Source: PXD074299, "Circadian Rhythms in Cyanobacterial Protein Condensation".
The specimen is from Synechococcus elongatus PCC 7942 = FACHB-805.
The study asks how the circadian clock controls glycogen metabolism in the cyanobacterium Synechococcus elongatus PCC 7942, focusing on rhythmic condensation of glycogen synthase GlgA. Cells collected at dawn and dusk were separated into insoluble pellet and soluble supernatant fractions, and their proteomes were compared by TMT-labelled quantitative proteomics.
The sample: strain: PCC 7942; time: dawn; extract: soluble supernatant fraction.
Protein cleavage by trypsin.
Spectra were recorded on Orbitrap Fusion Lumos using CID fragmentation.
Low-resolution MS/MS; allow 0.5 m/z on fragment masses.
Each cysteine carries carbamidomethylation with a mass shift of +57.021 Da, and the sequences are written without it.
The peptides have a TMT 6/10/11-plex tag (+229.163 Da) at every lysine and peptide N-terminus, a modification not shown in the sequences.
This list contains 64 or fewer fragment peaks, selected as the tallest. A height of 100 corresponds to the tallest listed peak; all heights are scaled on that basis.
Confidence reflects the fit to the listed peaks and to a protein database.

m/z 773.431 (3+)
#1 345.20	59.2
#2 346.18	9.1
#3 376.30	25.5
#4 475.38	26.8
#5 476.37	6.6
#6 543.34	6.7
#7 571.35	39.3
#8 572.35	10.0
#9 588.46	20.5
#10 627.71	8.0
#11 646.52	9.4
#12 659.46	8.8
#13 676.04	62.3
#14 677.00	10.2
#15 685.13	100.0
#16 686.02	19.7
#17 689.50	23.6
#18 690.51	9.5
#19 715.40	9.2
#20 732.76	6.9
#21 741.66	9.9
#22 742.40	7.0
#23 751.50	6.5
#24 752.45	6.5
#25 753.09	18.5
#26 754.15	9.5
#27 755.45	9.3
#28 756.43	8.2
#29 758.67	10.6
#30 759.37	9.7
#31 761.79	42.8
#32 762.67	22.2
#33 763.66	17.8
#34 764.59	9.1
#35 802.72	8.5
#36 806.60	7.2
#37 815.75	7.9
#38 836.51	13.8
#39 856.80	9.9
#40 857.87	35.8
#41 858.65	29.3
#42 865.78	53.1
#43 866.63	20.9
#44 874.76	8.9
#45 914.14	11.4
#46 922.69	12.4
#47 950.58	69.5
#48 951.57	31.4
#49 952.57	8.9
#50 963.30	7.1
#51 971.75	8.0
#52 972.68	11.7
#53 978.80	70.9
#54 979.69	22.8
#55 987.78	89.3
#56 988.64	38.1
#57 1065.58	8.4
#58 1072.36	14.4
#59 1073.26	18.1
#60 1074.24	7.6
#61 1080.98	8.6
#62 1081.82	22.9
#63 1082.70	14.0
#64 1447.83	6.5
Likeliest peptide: DP[+15.9949]EQRPITADNFTIVK
Certainty: leaning
Competing matches: DPEQRP[+15.9949]ITADNFTIVK (doubtful)
The site of the modification is ambiguous.
Precursor neutral mass: 2317.271 Da
Marked peaks for the leading candidate: b1 345.20 | y1 376.30 | y2 475.38 | y2 13C 476.37 | y3 588.46 | b9++ 627.71 | y10++ 676.04 | b10++ 685.13 | y4 689.50 | y4 13C 690.51 | b4 715.40 | b11-H2O++ 732.76 | y12++ 802.72 | b12-H2O++ 806.60 | b12++ 815.75 | y5 836.51 | b13++ 865.78 | b14++ 922.69 | y6 950.58 | y6 13C 951.57 | y15-H2O++ 978.80 | y15++ 987.78 | y7 1065.58 | y11 1447.83